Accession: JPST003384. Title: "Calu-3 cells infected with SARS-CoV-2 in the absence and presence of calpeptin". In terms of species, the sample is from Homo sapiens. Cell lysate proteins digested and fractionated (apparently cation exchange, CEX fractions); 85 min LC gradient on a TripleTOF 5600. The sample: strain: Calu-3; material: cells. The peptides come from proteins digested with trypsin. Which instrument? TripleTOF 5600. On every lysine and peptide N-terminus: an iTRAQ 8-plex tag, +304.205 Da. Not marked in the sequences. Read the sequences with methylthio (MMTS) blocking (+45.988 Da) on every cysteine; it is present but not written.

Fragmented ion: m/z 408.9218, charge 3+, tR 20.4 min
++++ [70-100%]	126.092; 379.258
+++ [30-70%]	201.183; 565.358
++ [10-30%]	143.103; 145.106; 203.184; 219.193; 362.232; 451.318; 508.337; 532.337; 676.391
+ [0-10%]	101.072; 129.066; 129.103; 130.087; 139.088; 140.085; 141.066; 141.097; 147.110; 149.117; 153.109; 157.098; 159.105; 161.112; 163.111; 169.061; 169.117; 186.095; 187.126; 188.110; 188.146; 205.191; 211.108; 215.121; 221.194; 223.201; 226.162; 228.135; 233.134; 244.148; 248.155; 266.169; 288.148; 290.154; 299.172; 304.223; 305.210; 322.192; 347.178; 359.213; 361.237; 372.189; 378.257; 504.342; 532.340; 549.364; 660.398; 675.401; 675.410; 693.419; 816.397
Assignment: GNAIGGK 85%
Modifications: only the fixed ones
Elemental formula: C39[13C]14H93N15[15N]2O15
Share of listed intensity explained: 18%
Backbone bonds with an ion: 4 of 6
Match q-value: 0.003
Source protein: Aldo-keto reductase family 1 member B10 (AKR1B10, O60218)
Position in protein: 129-135
Species: Homo sapiens
Stretches of unproven order: N2-I4
Annotation:
226.162,y1++
305.210,intact tag
362.232,b1
451.318,y1
508.337,y2
565.358,y3
660.398,b4